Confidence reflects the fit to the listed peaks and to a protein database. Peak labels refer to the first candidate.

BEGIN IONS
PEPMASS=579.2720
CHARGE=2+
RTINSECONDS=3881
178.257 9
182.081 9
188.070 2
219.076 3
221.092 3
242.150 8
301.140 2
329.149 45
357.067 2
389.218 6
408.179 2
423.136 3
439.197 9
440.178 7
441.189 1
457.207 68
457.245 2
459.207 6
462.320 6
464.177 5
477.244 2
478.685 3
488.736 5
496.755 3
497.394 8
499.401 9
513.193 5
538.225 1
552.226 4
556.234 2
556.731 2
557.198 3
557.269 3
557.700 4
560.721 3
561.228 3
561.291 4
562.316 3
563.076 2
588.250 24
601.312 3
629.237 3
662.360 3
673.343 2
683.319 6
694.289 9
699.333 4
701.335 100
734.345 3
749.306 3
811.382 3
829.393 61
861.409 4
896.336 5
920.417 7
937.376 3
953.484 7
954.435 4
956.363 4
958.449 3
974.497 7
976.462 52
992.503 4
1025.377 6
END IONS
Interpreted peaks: {"y1 +Y": 182.081, "y2 +F": 329.149, "y3 +Q": 457.207, "y5 +EI": 699.333, "b4": 459.207, "b5 +E": 588.250, "b6 +I": 701.335, "b7 +Q": 829.393, "b8 +F": 976.462, "y3-H2O": 439.197, "y3-NH3": 440.178, "b6-H2O": 683.319, "b7-H2O": 811.382, "b8-H2O": 958.449, "a6": 673.343, "int. IQ": 242.150, "int. IQF": 389.218}
Sequence: VTEEEIQFY (prob. 99%)
Theoretical neutral mass: 1156.5288 Da
Error: +0.5 ppm
Explained intensity: 70%
Backbone bonds with an ion: 5 of 8
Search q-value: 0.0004
Order not fixed by the main ion series: V1-E4

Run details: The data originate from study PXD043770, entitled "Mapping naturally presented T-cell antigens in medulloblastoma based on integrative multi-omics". The biological material was derived from Homo sapiens. Sample conditions: material: brain tumor tissue; clinical group: medulloblastoma; extract: HLA class I immunoprecipitation (W6/32). The peptides were measured without protease digestion. Instrument: Orbitrap Fusion Lumos, CID.